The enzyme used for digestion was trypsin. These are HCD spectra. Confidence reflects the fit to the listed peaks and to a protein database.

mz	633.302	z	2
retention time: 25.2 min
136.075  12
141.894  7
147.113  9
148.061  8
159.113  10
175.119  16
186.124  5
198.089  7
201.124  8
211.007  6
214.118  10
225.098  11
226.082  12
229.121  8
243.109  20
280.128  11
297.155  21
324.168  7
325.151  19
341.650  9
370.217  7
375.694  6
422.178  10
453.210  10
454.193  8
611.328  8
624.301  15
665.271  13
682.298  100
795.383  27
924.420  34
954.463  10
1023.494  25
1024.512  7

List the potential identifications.
QNVELPYSC[+57.0215]R
Assignment confidence: 0.99

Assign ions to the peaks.
136.075 immonium Y, 175.119 y1, 186.124 internal NV-CO, 214.118 internal NV, 225.098 b2-H2O, 226.082 b2-NH3, 243.109 b2, 324.168 b3-H2O, 325.151 b3-NH3, 341.650 y5++, 422.178 y3, 453.210 b4-H2O, 454.193 b4-NH3, 624.301 p-H2O++, 665.271 y5-NH3, 682.298 y5, 795.383 y6, 924.420 y7, 1023.494 y8

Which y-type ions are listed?
y1, y3, y5, y6, y7 and y8.